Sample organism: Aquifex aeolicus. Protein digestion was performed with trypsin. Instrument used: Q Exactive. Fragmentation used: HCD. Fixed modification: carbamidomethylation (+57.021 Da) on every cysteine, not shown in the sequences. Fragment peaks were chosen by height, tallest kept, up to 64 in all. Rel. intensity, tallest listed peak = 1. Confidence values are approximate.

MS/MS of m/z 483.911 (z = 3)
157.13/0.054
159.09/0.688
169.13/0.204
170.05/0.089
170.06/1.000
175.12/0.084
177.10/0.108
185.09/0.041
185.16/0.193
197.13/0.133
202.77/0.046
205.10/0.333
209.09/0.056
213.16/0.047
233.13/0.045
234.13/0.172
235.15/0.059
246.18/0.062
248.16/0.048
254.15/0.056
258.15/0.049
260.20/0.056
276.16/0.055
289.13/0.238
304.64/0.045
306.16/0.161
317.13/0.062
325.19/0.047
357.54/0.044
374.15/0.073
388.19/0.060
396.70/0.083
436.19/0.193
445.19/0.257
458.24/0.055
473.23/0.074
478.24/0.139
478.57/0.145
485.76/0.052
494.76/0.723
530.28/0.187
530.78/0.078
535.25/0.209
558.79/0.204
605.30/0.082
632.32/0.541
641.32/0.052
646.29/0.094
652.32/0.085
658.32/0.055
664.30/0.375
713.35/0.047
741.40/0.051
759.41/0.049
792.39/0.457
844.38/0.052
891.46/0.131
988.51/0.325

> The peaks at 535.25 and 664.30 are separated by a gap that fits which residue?
gap=129.05; residue=glutamate (E); residue mass=129.04

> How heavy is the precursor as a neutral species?
1448.711 Da, which is the difference m/z − 1.00728 multiplied by 3.

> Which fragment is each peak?
276.16: y2 +EK
436.19: y3 +C
535.25: y4 +V
664.30: y5 +E
792.39: y6 +K
396.70: y6++
891.46: y7 +V
988.51: y8 +P
494.76: y8++
530.28: y9++ +A
558.79: y10++ +G
632.32: y11++ +F
458.24: b8++
258.15: y2-H2O
646.29: y5-H2O
388.19: y6-NH3++
485.76: y8-H2O++
306.16: a2
478.24: precursor-NH3+++
169.13: int PV-CO
177.10: int FG-CO
197.13: int PV
205.10: int FG
325.19: int GAPV
159.09: imm W
478.57: precursor-NH3+++ isotope

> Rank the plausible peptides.
- WFGAPVKEVCEK (confidence 99%)